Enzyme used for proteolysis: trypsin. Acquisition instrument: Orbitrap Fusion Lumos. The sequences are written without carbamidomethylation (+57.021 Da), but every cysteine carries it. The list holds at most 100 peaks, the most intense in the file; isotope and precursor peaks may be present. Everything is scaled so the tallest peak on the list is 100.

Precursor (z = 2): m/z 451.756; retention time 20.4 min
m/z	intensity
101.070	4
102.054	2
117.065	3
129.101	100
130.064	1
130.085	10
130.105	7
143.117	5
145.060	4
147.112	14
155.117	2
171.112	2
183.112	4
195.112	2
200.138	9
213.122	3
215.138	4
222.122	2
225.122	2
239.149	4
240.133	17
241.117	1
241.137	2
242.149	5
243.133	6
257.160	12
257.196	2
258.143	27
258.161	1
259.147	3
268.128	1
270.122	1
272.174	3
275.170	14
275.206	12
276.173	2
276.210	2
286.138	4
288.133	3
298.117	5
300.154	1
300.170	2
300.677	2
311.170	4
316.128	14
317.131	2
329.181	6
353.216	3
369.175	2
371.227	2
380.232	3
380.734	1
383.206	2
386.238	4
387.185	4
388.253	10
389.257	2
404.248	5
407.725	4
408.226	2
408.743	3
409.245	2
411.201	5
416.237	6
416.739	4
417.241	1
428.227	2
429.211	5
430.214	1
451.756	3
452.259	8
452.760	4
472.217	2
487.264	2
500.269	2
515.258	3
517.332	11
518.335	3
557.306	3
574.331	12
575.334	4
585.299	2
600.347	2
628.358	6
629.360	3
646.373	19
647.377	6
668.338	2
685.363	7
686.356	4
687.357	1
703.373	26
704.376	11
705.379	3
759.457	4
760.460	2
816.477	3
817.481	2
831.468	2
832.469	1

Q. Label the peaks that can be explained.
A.
147.11 → y1 +K
275.17 → y2 +Q
388.25 → y3 +I
574.33 → y4 +W
703.37 → y5 +E
831.47 → y6 +K
416.24 → y6(2+)
200.14 → b2 +AK
329.18 → b3 +E
515.26 → b4 +W
129.10 → y1-H2O
130.09 → y1-NH3
257.16 → y2-H2O
258.14 → y2-NH3
371.23 → y3-NH3
557.31 → y4-NH3
685.36 → y5-H2O
407.73 → y6-NH3(2+)
183.11 → b2-NH3
311.17 → b3-H2O
487.26 → a4
451.76 → prec(2+)
411.20 → internal EWI-H2O
428.23 → internal WIQ
429.21 → internal EWI
101.07 → Q immonium
102.05 → E immonium
130.11 → y1-H2O 13C
258.16 → y2-H2O 13C
259.15 → y2-NH3 13C
276.17 → y2 13C
389.26 → y3 13C
408.23 → y6-NH3(2+) 13C
416.74 → y6(2+) 13C
417.24 → y6(2+) 13C2
430.21 → internal EWI 13C
575.33 → y4 13C
704.38 → y5 13C
705.38 → y5 13C2
832.47 → y6 13C

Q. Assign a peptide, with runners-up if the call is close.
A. AKEWIQK
Confidence: 0.99
Probable second peptide in the scan: SGLEIEKK, 2+, precursor 452.26. Ions: b2 145.06, y2 275.21, b4 387.19, y3 404.25, b5 500.27, y4 517.33, y5 646.37, y6 759.46, y7 816.48